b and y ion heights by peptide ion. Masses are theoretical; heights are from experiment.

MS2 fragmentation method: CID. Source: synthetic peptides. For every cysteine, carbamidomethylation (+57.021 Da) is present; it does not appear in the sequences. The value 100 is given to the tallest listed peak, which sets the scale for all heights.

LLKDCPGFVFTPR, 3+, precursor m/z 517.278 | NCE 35
175.119 6 y1
178.139 1 b3++
187.113 1 y3++
227.175 10 b2
260.648 13 y4++
272.172 17 y2
310.182 20 y5++
355.270 6 b3
364.194 1 b6++
373.219 41 y3
383.716 14 y6++
392.705 20 b7++
412.227 7 y7++
460.753 34 y8++
466.239 100 b8++
470.297 9 b4
515.773 1 b9++
520.288 5 y4
540.768 7 y9++
589.307 16 b10++
598.282 5 y10++
619.356 69 y5
630.328 15 b5
639.831 12 b11++
662.329 87 y11++
688.358 3 b12++
718.871 12 y12++
766.425 11 y6
784.402 11 b7
823.446 2 y7
920.499 2 y8
931.471 24 b8
1030.539 7 b9
1195.556 1 y10

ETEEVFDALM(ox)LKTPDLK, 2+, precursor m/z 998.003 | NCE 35
360.140 4 b3
375.224 2 y3
472.277 51 y4
481.273 2 y8++
489.183 6 b4
573.324 61 y5
573.334 61 y10++
588.251 17 b5
630.847 3 y11++
701.419 35 y6
704.381 5 y12++
735.320 9 b6
753.915 11 y13++
762.369 2 b13++
810.895 5 b14++
814.503 27 y7
818.437 18 y14++
850.346 25 b7
868.408 7 b15++
882.958 11 y15++
921.384 8 b8
924.950 10 b16++
933.482 42 y16++
961.539 42 y8
1034.468 15 b9
1074.623 26 y9
1145.660 85 y10
1181.503 18 b10
1260.687 36 y11
1294.587 22 b11
1407.755 64 y12
1422.682 18 b12
1506.824 17 y13
1523.730 55 b13
1620.783 1 b14
1635.866 1 y14
1735.809 100 b15
1764.909 1 y15
1848.894 9 b16
1865.957 1 y16

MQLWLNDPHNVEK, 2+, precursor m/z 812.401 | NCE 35
260.106 11 b2
276.155 4 y2
362.193 1 y6++
373.190 17 b3
375.224 6 y3
476.728 1 y8++
489.267 10 y4
533.270 1 y9++
559.270 15 b4
568.271 1 b9++
625.293 1 b10++
626.309 12 y10++
626.326 12 y5
672.354 14 b5
674.827 2 b11++
682.852 29 y11++
723.378 100 y6
739.348 4 b12++
746.881 4 y12++
786.397 11 b6
838.405 12 y7
901.424 40 b7
952.448 43 y8
998.476 1 b8
1065.532 54 y9
1135.535 7 b9
1249.578 8 b10
1251.612 38 y10
1348.647 18 b11
1364.696 22 y11
1477.689 10 b12
1492.754 1 y12

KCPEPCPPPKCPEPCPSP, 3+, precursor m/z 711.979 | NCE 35
203.103 1 y2
258.118 3 b4++
289.133 1 b2
300.155 10 y3
386.186 2 b3
386.659 2 b6++
435.186 2 b7++
483.712 4 b8++
515.228 6 b4
532.239 5 b9++
536.234 4 y9++
557.239 13 y5
584.760 3 y10++
596.286 6 b10++
612.281 7 b5
633.286 7 y11++
676.301 23 b11++
681.813 46 y12++
686.281 11 y6
761.828 2 y13++
772.312 30 b6
789.349 43 b13++
810.354 5 y14++
837.875 4 b14++
869.364 4 b7
917.891 100 b15++
923.402 3 y16++
943.365 4 y8
966.417 4 b8
1003.417 5 y17++
1009.933 58 b17++
1063.470 1 b9
1071.460 1 y9
1168.513 1 y10
1191.565 1 b10
1265.565 2 y11
1362.618 1 y12
1448.648 1 b12

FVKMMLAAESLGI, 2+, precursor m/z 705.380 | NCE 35
247.144 3 b2
302.207 9 y3
375.239 4 b3
389.239 12 y4
411.224 1 b7++
446.743 2 b8++
506.280 6 b4
511.264 8 b9++
518.282 53 y5
554.780 21 b10++
589.319 43 y6
611.322 16 b11++
631.846 5 y12++
637.320 25 b5
639.833 100 b12++
660.356 39 y7
750.404 56 b6
773.440 26 y8
821.441 64 b7
892.478 90 b8
904.481 7 y9
1021.521 41 b9
1035.521 12 y10
1108.553 23 b10
1163.616 22 y11
1221.637 16 b11
1262.685 1 y12
1278.658 7 b12

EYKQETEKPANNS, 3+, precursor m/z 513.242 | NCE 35
220.093 1 y2
275.137 1 b4++
293.113 1 b2
334.136 1 y3
339.658 1 b5++
390.182 1 b6++
405.173 1 y4
421.208 1 b3
430.709 1 y8++
495.230 1 y9++
502.226 100 y5
549.267 1 b4
559.260 1 y10++
567.277 1 b9++
602.796 1 b10++
623.307 1 y11++
630.321 1 y6
659.817 2 b11++
678.309 1 b5
716.839 4 b12++
759.363 1 y7
779.357 1 b6
860.411 1 y8
908.400 1 b7